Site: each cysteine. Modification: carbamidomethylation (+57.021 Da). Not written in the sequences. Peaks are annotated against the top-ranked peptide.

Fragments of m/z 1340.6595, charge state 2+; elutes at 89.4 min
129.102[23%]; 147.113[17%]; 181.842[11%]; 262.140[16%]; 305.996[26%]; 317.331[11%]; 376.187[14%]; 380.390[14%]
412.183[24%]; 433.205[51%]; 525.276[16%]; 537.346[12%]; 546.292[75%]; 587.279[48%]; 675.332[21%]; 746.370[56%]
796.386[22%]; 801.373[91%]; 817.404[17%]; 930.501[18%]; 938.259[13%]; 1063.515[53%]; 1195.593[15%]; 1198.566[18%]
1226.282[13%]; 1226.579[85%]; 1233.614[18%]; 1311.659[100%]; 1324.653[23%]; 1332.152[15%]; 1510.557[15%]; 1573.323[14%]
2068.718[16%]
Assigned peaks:
801.373: b7
1226.579: b10
546.292: y5
746.370: y7
1063.515: b9
433.205: y4
587.279: b5
412.183: internal PANE
1324.653: y13-NH3
129.102: y1-H2O
675.332: y6
1233.614: y22²⁺
930.501: y9
147.113: y1
817.404: y8
262.140: y2
1332.152: prec-NH3²⁺
376.187: y3
Interpretation: VDRTDVDVYYIPANELAAELGNDK
Match confidence: firm, 99%
Modified residues: none
Monoisotopic mass: 2679.3028 Da
Mass error: +0.6 ppm
Share of listed intensity explained: 68%
Bonds covered: 14 of 23
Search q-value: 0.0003
Protein: Ferredoxin/flavodoxin oxidoreductase,gamma subunit (CD630_01180, Q18CK6)
Residues: 104-127
Order taken from the database: V1-D2, R3-D5, V6-D7, V8-Y9, I11-E15

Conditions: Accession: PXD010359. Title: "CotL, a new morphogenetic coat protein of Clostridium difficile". Sample: Clostridioides difficile 630. Experimental condition: strain: 630; material: spores; extract: total spore proteins, urea 8 M. Digestion of the proteins employed trypsin. Acquired on Q Exactive HF with HCD.